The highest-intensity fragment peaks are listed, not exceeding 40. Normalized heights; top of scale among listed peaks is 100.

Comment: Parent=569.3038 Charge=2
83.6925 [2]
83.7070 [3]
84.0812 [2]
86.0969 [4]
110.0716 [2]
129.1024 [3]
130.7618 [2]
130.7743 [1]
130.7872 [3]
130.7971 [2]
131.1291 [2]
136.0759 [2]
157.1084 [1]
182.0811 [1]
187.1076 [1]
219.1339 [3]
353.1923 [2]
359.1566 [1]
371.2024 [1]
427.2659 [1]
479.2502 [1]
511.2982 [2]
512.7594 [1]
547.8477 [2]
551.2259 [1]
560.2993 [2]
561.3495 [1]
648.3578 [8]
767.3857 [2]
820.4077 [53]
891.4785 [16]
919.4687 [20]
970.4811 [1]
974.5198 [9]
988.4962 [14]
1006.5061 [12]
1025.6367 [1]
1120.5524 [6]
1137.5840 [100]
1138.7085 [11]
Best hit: RPSGLHGDVSL - firm, 99%
Matched intensity: 46%
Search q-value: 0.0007
Source protein: Speckle targeted PIP5K1A-regulated poly(A) polymerase (TUT1, Q9H6E5)
Residues: 374-384
Species: Homo sapiens
Measured neutral mass: 1136.593 Da
Fragment matches: 86.0969 [immonium L/I] | 110.0716 [immonium H] | 219.1339 [y2] | 353.1923 [b7^2+] | 359.1566 [int GDVS] | 511.2982 [b5] | 560.2993 [prec-18^2+] | 648.3578 [b6] | 820.4077 [b8] | 891.4785 [a9] | 919.4687 [b9] | 988.4962 [b10-18] | 1006.5061 [b10]

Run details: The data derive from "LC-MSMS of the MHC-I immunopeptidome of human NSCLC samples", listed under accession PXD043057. The analysed material came from Homo sapiens. Experimental condition: material: lung tumor tissue; clinical group: non-small cell lung carcinoma; extract: MHC class I immunoprecipitation (W6/32), eluted peptides. Enzyme field: none; sample not digested. The measurements were made on orbitrap.